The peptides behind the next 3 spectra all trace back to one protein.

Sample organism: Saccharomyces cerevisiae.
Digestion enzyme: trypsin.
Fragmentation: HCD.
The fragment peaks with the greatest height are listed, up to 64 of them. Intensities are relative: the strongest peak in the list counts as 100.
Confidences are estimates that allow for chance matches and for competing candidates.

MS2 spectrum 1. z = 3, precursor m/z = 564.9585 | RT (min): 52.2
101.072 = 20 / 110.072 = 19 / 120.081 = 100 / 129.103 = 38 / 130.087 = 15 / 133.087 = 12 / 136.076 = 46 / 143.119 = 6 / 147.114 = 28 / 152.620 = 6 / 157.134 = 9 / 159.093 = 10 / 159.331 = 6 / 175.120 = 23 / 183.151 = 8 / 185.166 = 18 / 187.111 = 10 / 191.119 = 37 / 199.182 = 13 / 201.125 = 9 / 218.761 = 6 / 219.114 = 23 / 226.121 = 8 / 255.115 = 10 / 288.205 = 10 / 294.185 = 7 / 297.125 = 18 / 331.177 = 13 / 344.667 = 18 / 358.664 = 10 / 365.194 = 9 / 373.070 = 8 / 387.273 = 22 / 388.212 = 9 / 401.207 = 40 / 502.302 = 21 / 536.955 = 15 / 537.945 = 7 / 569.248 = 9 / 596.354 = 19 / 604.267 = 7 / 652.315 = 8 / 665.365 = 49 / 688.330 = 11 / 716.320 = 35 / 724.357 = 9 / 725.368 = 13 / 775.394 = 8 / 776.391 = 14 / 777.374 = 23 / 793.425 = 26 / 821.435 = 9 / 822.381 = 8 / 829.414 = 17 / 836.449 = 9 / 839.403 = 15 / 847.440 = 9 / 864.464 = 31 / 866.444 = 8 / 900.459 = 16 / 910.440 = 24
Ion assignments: 175.120 = y1, 288.205 = y2, 387.273 = y3, 502.302 = y4, 665.365 = y5, 793.425 = y6, 864.464 = y7, 365.194 = b4, 569.248 = b6, 716.320 = b7, 358.664 = b7^2, 829.414 = b8, 776.391 = y6-17, 388.212 = y6-18^2, 847.440 = y7-17, 724.357 = y12-18^2, 836.449 = b9-64, 688.330 = a7, 101.072 = imm(Q), 110.072 = imm(H), 120.081 = imm(F), 136.076 = imm(Y)
First choice: GGIHGM(ox)FLAQYDVLR
Estimated confidence: confident, 99%

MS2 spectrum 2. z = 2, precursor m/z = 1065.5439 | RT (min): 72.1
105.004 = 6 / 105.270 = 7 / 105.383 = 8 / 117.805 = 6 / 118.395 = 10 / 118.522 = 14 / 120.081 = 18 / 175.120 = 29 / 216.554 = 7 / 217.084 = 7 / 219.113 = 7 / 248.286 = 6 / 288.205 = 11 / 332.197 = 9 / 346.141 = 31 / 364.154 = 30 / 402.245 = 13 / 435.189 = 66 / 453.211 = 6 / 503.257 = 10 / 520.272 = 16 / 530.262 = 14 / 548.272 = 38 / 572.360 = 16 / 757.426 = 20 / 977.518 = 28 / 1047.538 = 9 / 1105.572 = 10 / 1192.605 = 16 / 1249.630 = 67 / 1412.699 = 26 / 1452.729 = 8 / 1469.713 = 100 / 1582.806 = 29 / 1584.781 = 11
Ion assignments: 175.120 = y1, 288.205 = y2, 402.245 = y3, 572.360 = y5, 757.426 = y7, 977.518 = y9, 1105.572 = y10, 1192.605 = y11, 1249.630 = y12, 1412.699 = y13, 1469.713 = y14, 1582.806 = y15, 217.084 = b2, 364.154 = b3, 435.189 = b4, 548.272 = b5, 346.141 = b3-18, 530.262 = b5-18, 219.113 = int. FA, 332.197 = int. FAL, 120.081 = imm(F)
First choice: DTFALIGYGSQGYGQGLNLR
Estimated confidence: confident, 99%

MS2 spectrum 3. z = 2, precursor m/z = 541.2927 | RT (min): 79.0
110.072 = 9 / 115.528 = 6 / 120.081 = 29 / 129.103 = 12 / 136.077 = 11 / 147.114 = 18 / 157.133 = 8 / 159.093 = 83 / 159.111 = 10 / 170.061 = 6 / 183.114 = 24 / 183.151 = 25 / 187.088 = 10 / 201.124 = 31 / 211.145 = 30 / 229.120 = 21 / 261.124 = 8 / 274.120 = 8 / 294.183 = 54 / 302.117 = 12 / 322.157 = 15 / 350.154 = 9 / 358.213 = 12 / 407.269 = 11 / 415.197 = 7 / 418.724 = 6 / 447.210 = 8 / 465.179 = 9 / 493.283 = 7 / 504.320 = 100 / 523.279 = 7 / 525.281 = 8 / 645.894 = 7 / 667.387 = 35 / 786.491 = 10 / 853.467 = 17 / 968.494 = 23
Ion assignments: 147.114 = y1, 294.183 = y2, 407.269 = y3, 504.320 = y4, 667.387 = y5, 853.467 = y6, 968.494 = y7, 229.120 = b2, 415.197 = b3, 129.103 = y1-18, 418.724 = y6-17^2, 201.124 = a2, 183.151 = int. PI-28, 211.145 = int. PI, 261.124 = int. YP, 274.120 = int. DW-28, 302.117 = int. DW, 322.157 = int. WY-28, 350.154 = int. WY, 358.213 = int. PIF, 465.179 = int. DWY, 120.081 = imm(F), 136.077 = imm(Y), 159.093 = imm(W)
First choice: LDWYPIFK
Estimated confidence: confident, 99%

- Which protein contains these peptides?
  Ketol-acid reductoisomerase, mitochondrial (ILV5, P06168).

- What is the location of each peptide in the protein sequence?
  DTFALIGYGSQGYGQGLNLR (78-97), GGIHGMFLAQYDVLR (265-279), LDWYPIFK (325-332).

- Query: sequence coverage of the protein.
  43 of 395 residues, which is 11%.